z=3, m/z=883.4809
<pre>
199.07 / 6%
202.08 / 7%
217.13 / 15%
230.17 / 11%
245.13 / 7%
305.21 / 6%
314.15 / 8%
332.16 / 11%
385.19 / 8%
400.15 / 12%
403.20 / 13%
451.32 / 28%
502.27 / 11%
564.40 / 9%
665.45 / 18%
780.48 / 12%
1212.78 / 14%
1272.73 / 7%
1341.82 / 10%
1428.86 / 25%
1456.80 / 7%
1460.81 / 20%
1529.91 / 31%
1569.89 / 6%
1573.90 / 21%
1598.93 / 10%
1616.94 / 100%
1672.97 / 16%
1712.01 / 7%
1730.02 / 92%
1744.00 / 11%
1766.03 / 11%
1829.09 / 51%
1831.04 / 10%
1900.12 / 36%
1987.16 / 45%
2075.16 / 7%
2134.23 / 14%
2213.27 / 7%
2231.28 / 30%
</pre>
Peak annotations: 451.32 = y1, 564.40 = y2, 665.45 = y3, 780.48 = y4, 1212.78 = y5, 1341.82 = y6, 1428.86 = y7, 1529.91 = y8, 1616.94 = y9, 1730.02 = y10, 1829.09 = y11, 1900.12 = y12, 1987.16 = y13, 2134.23 = y14, 2231.28 = y15, 1598.93 = y9-H2O, 1712.01 = y10-H2O, 2213.27 = y15-H2O, 199.07 = b2-H2O, 400.15 = b4-H2O, 202.08 = int. SN, 217.13 = int. PF-CO, 245.13 = int. PF, 314.15 = int. PFS-H2O, 332.16 = int. PFS, 403.20 = int. PFSA, 502.27 = int. PFSAV, 305.21 = intact tag
Best match: ESSNPFSAVISTSEK(tmtpro)DTIK(tmtpro) (confidence 99%)
Modified residues: a TMTpro tag on K15 and a TMTpro tag on K19
Monoisotopic mass: 2647.4202 Da
Error: +0.3 ppm
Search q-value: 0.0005
Species: Rattus norvegicus

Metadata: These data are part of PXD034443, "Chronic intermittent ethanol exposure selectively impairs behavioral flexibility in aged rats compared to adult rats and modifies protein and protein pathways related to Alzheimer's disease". The specimen is from Rattus norvegicus. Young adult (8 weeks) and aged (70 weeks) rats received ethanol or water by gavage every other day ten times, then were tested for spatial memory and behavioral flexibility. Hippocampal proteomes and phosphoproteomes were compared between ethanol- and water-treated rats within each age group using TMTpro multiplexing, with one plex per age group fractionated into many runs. The sample: material: hippocampus; time: young adult (8 weeks old at start); tmt mix: ethanol gavage and water gavage rats; fraction: 1. Digest: trypsin. Acquisition was done on Q Exactive HF.